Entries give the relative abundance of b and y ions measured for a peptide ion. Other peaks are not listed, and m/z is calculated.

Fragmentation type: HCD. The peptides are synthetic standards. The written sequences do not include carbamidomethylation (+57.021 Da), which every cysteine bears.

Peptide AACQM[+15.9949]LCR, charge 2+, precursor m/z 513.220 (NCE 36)
m/z=143.081, I=58 (b2)
m/z=175.119, I=80 (y1)
m/z=303.112, I=37 (b3)
m/z=335.150, I=100 (y2)
m/z=442.183, I=49 (y6²⁺)
m/z=448.234, I=96 (y3)
m/z=595.269, I=84 (y4)
m/z=723.328, I=92 (y5)
m/z=883.358, I=48 (y6)

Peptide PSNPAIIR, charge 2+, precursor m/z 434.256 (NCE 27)
m/z=175.119, I=19 (y1)
m/z=185.092, I=33 (b2)
m/z=285.192, I=13 (y5²⁺)
m/z=299.135, I=30 (b3)
m/z=342.214, I=10 (y6²⁺)
m/z=569.377, I=100 (y5)
m/z=683.420, I=53 (y6)
m/z=770.452, I=73 (y7)

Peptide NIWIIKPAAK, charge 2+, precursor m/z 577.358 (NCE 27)
m/z=147.113, I=6 (y1)
m/z=218.150, I=2 (y2)
m/z=228.134, I=45 (b2)
m/z=370.755, I=2 (y7²⁺)
m/z=386.240, I=23 (y4)
m/z=414.214, I=32 (b3)
m/z=463.795, I=100 (y8²⁺)
m/z=514.335, I=17 (y5)
m/z=520.337, I=10 (y9²⁺)
m/z=527.298, I=15 (b4)
m/z=627.419, I=43 (y6)
m/z=640.382, I=4 (b5)
m/z=740.503, I=49 (y7)
m/z=926.582, I=89 (y8)
m/z=936.567, I=1 (b8)
m/z=1007.604, I=2 (b9)